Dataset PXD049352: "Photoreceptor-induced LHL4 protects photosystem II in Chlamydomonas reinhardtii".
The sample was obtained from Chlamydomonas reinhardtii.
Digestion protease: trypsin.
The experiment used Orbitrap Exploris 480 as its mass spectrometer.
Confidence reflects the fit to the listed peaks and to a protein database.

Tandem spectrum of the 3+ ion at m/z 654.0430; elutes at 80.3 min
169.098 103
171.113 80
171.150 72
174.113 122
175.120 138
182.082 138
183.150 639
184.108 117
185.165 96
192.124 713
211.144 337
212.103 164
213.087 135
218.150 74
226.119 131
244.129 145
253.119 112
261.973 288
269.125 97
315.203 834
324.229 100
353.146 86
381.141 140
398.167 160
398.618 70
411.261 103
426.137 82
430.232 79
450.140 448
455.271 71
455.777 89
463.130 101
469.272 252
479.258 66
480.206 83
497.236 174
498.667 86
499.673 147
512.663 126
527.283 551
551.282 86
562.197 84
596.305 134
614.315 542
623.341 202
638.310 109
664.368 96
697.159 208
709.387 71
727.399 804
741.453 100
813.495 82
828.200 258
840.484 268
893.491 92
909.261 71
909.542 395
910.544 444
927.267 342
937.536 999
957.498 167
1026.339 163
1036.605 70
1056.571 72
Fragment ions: 741.453: y7 | 909.542: y9 | 455.271: y9++ | 212.103: b2 | 269.125: b3 | 398.167: b4 | 497.236: b5 | 596.305: b6 | 381.141: b4-NH3 | 480.206: b5-NH3 | 184.108: a2 | 910.544: y9 13C
First choice: [Delta:H(2)C(2)]-ANGEVVVDKIPAGPDLIVK 0.35 / other 0.65
Measured neutral mass: 1959.107 Da